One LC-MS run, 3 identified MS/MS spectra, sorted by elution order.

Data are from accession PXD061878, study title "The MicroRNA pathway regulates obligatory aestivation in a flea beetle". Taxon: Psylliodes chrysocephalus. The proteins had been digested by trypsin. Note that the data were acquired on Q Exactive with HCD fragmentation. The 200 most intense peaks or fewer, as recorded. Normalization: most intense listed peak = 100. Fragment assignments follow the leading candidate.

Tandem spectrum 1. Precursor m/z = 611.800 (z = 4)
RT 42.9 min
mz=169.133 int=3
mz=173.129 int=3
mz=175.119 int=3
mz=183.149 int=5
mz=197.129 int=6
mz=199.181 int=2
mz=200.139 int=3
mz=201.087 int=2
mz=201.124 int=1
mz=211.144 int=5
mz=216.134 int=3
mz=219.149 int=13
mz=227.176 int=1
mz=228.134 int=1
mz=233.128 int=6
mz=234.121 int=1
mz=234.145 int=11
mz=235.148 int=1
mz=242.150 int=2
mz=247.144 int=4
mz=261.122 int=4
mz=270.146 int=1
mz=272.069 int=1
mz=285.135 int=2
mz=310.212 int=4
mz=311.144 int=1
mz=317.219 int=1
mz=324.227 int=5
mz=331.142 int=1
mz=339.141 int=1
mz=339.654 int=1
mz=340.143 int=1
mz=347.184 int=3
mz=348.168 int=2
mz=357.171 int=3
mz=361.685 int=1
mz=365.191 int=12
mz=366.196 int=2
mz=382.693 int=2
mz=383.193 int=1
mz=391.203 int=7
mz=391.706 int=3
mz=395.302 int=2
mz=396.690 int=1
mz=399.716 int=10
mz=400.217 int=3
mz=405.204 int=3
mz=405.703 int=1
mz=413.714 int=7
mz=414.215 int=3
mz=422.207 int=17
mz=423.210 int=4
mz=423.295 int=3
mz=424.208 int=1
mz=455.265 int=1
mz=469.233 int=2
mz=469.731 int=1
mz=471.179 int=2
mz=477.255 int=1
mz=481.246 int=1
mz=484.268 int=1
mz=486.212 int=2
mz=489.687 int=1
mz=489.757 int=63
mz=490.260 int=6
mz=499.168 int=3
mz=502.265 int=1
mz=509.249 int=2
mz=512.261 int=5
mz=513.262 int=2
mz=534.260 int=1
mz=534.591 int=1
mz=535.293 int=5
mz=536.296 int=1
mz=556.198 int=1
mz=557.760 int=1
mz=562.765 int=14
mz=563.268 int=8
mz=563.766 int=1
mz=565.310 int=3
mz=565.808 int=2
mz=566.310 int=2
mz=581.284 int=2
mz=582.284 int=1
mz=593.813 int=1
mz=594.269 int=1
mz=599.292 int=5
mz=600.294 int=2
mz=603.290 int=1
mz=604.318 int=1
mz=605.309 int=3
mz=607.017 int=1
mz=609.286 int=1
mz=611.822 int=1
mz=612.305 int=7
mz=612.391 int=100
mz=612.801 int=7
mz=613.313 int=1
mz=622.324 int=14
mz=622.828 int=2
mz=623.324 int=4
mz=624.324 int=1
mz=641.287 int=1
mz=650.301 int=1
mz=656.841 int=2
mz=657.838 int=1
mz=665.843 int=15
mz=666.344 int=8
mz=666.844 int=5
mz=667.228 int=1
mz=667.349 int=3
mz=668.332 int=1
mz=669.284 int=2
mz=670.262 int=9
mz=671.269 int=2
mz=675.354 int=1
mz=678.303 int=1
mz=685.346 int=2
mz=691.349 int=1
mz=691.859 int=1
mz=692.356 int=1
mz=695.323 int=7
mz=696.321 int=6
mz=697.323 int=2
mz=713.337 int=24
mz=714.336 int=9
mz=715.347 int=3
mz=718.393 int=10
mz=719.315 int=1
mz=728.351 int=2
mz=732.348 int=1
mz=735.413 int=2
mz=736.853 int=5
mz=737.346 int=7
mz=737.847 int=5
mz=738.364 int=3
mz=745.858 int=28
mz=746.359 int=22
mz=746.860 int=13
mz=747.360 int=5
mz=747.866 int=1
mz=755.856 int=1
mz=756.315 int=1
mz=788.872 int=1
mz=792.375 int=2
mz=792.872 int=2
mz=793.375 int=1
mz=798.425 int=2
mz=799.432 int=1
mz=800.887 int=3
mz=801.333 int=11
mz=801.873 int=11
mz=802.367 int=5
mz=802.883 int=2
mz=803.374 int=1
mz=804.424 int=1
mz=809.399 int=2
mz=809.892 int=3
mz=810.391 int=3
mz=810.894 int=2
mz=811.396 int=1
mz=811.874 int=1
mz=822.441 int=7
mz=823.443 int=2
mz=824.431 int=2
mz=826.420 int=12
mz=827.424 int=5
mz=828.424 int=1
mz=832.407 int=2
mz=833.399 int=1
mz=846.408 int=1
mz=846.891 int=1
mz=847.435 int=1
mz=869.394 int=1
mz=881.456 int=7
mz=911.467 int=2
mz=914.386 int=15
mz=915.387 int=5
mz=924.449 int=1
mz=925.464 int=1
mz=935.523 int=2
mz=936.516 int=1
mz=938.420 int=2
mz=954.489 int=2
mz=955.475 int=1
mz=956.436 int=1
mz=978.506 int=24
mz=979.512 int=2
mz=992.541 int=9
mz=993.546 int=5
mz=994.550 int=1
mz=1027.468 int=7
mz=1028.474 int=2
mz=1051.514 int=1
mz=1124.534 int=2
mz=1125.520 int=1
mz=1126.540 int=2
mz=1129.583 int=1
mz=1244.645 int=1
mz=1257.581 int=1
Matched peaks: y2 = 234.145 | y4 = 422.207 | y5 = 535.293 | y6 = 622.324 | y7 = 735.413 | y8 = 822.441 | y9 = 935.523 | y10 = 992.541 | y11 2+ = 565.310 | y12 2+ = 593.813 | y14 2+ = 665.843 | y15 2+ = 745.858 | y16 2+ = 809.892 | b2 = 228.134 | b3 = 365.191 | b4 = 512.261 | b5 = 599.292 | b6 = 713.337 | b6 2+ = 357.171 | b7 = 826.420 | b7 2+ = 413.714 | b8 = 954.489 | b9 2+ = 557.760 | b15 2+ = 811.874 | y2-H2O = 216.134 | y6-H2O = 604.318 | y8-H2O = 804.424 | y14-H2O 2+ = 656.841 | y15-H2O 2+ = 736.853 | y15-NH3 2+ = 737.346 | y16-H2O 2+ = 800.887 | b3-H2O = 347.184 | b3-NH3 = 348.168 | b5-H2O = 581.284 | b6-H2O = 695.323 | b7-NH3 = 809.399 | b7-NH3 2+ = 405.204 | b8-NH3 2+ = 469.233 | b16-NH3 2+ = 846.891 | a2 = 200.139 | a4 = 484.268 | a6 = 685.346 | a7 = 798.425 | LS-CO internal = 173.129 | LS internal = 201.124 | LQ internal = 242.150 | HF internal = 285.135 | SGGH internal = 339.141 | HFSN internal = 486.212 | y2 iso1 = 235.148 | b3 iso1 = 366.196 | b7-NH3 2+ iso1 = 405.703 | b7 2+ iso1 = 414.215 | y4 iso1 = 423.210 | b8-NH3 2+ iso1 = 469.731 | b4 iso1 = 513.262 | y5 iso1 = 536.296 | y11 2+ iso1 = 565.808 | y11 2+ iso2 = 566.310 | b5-H2O iso1 = 582.284 | b5 iso1 = 600.294 | y6 iso1 = 623.324 | y6 iso2 = 624.324 | y14 2+ iso1 = 666.344 | y14 2+ iso2 = 666.844 | y14 2+ iso3 = 667.349 | b6-H2O iso1 = 696.321 | b6-H2O iso2 = 697.323 | b6 iso1 = 714.336 | y15-NH3 2+ iso1 = 737.847 | y15 2+ iso1 = 746.359 | y15 2+ iso2 = 746.860 | y15 2+ iso3 = 747.360 | a7 iso1 = 799.432 | y16 2+ iso1 = 810.391 | y16 2+ iso2 = 810.894 | y16 2+ iso3 = 811.396 | y8 iso1 = 823.443 | b7 iso1 = 827.424 | b7 iso2 = 828.424 | y10 iso1 = 993.546 | y10 iso2 = 994.550
Candidate: NLHFSNLQC[+57.0215]SGGHGLSLSIGMSK
How sure: confident
Backbone bonds with an ion: 18 of 22 | Observed mass: 2443.171 Da | Order not shown by the fragments: N1-L2, S10-G11, G20-M21, S22-K23

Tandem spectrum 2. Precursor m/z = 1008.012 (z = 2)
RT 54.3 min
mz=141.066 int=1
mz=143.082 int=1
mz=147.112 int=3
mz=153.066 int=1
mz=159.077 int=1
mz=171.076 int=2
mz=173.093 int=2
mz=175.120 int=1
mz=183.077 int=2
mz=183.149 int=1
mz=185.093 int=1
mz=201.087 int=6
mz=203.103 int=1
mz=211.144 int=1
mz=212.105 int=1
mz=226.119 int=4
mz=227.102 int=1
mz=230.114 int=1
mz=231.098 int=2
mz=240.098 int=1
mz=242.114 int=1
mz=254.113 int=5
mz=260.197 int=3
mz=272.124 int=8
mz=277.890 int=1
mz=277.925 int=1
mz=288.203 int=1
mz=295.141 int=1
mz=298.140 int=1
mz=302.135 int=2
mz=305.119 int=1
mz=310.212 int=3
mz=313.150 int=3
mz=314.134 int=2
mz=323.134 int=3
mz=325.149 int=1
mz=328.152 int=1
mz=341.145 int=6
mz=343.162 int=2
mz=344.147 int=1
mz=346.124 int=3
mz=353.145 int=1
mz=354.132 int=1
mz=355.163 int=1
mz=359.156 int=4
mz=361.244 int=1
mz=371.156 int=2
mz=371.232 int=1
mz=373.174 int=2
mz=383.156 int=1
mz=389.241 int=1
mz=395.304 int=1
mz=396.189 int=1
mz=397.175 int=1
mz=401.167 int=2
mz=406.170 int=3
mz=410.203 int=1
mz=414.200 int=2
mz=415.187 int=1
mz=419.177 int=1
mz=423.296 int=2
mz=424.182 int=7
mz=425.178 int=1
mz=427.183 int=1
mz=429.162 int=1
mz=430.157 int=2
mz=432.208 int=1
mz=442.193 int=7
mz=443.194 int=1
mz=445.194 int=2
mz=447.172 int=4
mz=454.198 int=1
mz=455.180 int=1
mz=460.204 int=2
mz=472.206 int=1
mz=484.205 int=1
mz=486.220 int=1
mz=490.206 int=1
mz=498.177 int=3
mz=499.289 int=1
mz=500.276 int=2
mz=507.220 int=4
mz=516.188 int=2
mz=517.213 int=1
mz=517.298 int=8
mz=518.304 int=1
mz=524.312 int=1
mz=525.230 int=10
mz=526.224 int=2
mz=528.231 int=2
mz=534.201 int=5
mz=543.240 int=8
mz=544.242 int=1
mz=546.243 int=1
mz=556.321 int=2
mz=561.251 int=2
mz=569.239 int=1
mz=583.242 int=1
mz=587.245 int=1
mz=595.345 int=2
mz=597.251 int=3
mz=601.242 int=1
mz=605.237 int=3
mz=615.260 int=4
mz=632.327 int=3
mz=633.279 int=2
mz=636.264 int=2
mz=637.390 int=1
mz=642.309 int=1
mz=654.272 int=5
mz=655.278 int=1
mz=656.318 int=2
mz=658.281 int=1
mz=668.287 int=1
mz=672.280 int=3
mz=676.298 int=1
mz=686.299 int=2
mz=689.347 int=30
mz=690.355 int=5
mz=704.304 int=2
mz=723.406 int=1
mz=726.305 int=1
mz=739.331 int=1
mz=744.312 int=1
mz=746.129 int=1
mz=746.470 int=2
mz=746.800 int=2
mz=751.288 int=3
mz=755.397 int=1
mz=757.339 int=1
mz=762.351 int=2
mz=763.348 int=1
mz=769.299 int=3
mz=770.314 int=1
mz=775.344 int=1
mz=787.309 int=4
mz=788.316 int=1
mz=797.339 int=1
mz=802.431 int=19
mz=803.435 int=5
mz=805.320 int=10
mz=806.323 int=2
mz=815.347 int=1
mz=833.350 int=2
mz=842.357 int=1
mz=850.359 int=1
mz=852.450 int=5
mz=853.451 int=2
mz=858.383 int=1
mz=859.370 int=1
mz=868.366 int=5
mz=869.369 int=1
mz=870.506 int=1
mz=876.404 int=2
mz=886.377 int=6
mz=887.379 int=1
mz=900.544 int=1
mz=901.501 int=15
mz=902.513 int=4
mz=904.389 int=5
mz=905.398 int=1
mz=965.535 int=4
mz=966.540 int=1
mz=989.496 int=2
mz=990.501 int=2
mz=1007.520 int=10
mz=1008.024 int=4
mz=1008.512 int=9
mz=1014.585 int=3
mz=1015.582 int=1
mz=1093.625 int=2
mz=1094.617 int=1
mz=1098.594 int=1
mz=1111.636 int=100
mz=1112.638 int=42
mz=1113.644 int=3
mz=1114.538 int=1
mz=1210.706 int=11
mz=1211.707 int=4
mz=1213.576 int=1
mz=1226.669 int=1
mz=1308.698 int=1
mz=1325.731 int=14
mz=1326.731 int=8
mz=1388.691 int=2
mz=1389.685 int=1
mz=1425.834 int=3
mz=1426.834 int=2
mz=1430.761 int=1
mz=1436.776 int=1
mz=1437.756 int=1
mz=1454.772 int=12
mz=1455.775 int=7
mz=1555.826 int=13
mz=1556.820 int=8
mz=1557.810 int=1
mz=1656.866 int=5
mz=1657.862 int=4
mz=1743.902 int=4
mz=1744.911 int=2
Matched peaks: y1 = 147.112 | y2 = 260.197 | y3 = 389.241 | y4 = 517.298 | y5 = 632.327 | y6 = 689.347 | y7 = 802.431 | y8 = 901.501 | y9 = 1014.585 | y10 = 1111.636 | y10 2+ = 556.321 | y11 = 1210.706 | y12 = 1325.731 | y13 = 1454.772 | y14 = 1555.826 | y15 = 1656.866 | y16 = 1743.902 | b2 = 201.087 | b3 = 272.124 | b4 = 359.156 | b5 = 460.204 | b6 = 561.251 | b8 = 805.320 | b9 = 904.389 | y3-H2O = 371.232 | y4-H2O = 499.289 | y4-NH3 = 500.276 | y10-H2O = 1093.625 | y12-NH3 = 1308.698 | y13-H2O = 1436.776 | y13-NH3 = 1437.756 | b2-H2O = 183.077 | b3-H2O = 254.113 | b4-H2O = 341.145 | b5-H2O = 442.193 | b6-H2O = 543.240 | b7-H2O = 672.280 | b8-H2O = 787.309 | b9-H2O = 886.377 | a2 = 173.093 | a5 = 432.208 | AS-H2O internal = 141.066 | AA internal = 143.082 | AS internal = 159.077 | PI-CO internal = 183.149 | TT-H2O internal = 185.093 | TT internal = 203.103 | PI internal = 211.144 | AAS-H2O internal = 212.105 | AAS internal = 230.114 | TE internal = 231.098 | VPI internal = 310.212 | EDV internal = 344.147 | TED internal = 346.124 | IGDQ internal = 414.200 | STTE internal = 419.177 | PIVI internal = 423.296 | GDQE internal = 430.157 | TEDV internal = 445.194 | TTED internal = 447.172 | DQEI internal = 486.220 | PIVIGD internal = 595.345 | b5-H2O iso1 = 443.194 | y4 iso1 = 518.304 | b6-H2O iso1 = 544.242 | y6 iso1 = 690.355 | b8-H2O iso1 = 788.316 | y7 iso1 = 803.435 | b8 iso1 = 806.323 | b9-H2O iso1 = 887.379 | b9 iso1 = 905.398 | y9 iso1 = 1015.582 | y10 iso1 = 1112.638 | y10 iso2 = 1113.644 | y11 iso1 = 1211.707 | y12 iso1 = 1326.731 | y13 iso1 = 1455.775 | y14 iso1 = 1556.820 | y14 iso2 = 1557.810 | y15 iso1 = 1657.862 | y16 iso1 = 1744.911
Candidate: EAASTTEDVPIVIGDQEIK
How sure: confident
Backbone bonds with an ion: 17 of 18 | Taxon: Psylliodes chrysocephalus | Observed mass: 2014.009 Da | Order not shown by the fragments: E1-A2

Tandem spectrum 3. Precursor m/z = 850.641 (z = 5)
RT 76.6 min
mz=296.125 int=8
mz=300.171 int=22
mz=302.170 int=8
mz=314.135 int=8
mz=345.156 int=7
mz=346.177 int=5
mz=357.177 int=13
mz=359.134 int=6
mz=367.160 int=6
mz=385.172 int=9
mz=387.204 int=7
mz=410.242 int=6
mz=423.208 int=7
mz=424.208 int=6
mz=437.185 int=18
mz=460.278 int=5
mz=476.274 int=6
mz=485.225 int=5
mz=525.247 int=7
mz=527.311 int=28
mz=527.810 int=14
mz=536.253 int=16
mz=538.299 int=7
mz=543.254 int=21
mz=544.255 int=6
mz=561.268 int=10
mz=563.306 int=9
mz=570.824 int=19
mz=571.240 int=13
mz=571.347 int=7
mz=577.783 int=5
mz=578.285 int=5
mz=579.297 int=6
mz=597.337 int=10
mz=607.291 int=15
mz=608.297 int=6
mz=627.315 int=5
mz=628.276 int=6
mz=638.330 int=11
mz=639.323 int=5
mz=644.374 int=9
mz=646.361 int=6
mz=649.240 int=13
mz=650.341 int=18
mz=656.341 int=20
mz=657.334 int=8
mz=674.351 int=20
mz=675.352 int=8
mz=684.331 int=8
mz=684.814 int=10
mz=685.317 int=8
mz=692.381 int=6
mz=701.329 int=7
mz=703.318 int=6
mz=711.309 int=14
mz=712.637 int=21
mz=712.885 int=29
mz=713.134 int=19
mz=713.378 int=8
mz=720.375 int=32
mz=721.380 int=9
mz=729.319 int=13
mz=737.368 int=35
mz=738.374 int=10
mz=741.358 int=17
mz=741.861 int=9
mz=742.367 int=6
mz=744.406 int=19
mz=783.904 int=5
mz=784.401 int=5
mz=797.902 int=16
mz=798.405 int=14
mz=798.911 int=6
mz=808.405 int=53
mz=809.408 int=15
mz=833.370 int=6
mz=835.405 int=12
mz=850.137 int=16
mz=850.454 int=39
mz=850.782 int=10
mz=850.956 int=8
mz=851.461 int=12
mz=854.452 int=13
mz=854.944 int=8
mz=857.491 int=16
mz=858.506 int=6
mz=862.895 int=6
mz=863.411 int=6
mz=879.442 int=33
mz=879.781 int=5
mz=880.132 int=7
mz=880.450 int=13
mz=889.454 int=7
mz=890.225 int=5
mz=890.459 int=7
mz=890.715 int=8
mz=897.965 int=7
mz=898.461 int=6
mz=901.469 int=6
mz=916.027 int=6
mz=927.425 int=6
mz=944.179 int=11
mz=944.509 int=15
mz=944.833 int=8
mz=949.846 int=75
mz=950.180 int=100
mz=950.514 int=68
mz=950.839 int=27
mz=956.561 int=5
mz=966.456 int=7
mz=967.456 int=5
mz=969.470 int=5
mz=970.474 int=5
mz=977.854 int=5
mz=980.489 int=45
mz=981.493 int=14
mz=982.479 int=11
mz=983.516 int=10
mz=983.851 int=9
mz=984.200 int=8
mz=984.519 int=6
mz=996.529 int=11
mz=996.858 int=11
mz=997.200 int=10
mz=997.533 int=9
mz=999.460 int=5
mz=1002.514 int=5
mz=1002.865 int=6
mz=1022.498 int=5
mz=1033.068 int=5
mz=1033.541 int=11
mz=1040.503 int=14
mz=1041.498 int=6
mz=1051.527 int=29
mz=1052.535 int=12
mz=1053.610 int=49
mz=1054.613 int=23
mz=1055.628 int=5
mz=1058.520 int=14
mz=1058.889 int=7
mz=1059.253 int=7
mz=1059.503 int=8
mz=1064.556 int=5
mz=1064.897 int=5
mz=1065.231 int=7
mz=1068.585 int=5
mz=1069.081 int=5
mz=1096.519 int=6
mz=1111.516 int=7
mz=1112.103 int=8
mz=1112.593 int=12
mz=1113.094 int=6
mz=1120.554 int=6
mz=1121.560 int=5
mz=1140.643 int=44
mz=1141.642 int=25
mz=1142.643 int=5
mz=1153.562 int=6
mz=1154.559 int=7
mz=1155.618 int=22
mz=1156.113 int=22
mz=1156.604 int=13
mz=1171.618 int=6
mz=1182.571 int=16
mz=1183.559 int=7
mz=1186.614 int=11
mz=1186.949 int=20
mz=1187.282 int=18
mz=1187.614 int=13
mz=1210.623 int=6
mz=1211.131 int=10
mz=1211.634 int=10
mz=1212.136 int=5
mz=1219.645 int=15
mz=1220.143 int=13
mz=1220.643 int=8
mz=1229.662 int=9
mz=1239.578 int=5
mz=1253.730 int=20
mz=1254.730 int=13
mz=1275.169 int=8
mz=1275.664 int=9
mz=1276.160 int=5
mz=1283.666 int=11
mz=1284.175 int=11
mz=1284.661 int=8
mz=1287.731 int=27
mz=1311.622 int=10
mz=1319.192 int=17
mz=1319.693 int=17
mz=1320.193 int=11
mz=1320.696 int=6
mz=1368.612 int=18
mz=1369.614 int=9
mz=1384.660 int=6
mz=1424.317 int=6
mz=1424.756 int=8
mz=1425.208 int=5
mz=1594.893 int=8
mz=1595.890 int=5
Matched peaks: y4 = 460.278 | y5 = 597.337 | y6 = 744.406 | y7 = 857.491 | y8 = 956.561 | y9 = 1053.610 | y9 2+ = 527.311 | y10 = 1140.643 | y10 2+ = 570.824 | y11 = 1253.730 | y14 = 1594.893 | y18 2+ = 1033.068 | y19 2+ = 1068.585 | y20 2+ = 1112.103 | y21 2+ = 1155.618 | y22 2+ = 1219.645 | y23 2+ = 1283.666 | y24 2+ = 1319.192 | y26 3+ = 949.846 | y29 3+ = 1064.556 | b2 = 300.171 | b3 = 387.204 | b5 = 561.268 | b6 = 674.351 | b10 = 1058.520 | y22-NH3 2+ = 1211.131 | y23-NH3 2+ = 1275.169 | b5-H2O = 543.254 | b6-H2O = 656.341 | b9-H2O = 969.470 | b10-H2O = 1040.503 | b13-H2O = 1384.660 | a6 = 646.361 | PES-H2O internal = 296.125 | PES internal = 314.135 | SAW internal = 345.156 | PESA internal = 385.172 | PLAQ internal = 410.242 | PLAQQ internal = 538.299 | PESAWG internal = 628.276 | y9 2+ iso1 = 527.810 | b5-H2O iso1 = 544.255 | b6 iso1 = 675.352 | y26 3+ iso1 = 950.180 | y26 3+ iso2 = 950.514 | b9-H2O iso1 = 970.474 | b10-H2O iso1 = 1041.498 | y9 iso1 = 1054.613 | y29 3+ iso1 = 1064.897 | y29 3+ iso2 = 1065.231 | y19 2+ iso1 = 1069.081 | y10 iso1 = 1141.642 | y10 iso2 = 1142.643 | y21 2+ iso1 = 1156.113 | y21 2+ iso2 = 1156.604 | y22-NH3 2+ iso1 = 1211.634 | y22-NH3 2+ iso2 = 1212.136 | y22 2+ iso1 = 1220.143 | y22 2+ iso2 = 1220.643 | y11 iso1 = 1254.730 | y23-NH3 2+ iso1 = 1275.664 | y23-NH3 2+ iso2 = 1276.160 | y23 2+ iso1 = 1284.175 | y24 2+ iso1 = 1319.693 | y24 2+ iso2 = 1320.193 | y24 2+ iso3 = 1320.696 | y14 iso1 = 1595.890
Candidate: WISSSIPESAWGTPLAQQSSAAYHVNNLLSPVLFHEALK
How sure: confident
Backbone bonds with an ion: 22 of 38 | Taxon: Psylliodes chrysocephalus | Observed mass: 4248.169 Da | Order not shown by the fragments: W1-I2, P7-A10, W11-T13, P14-L15, A22-V25, N26-L28, E36-K39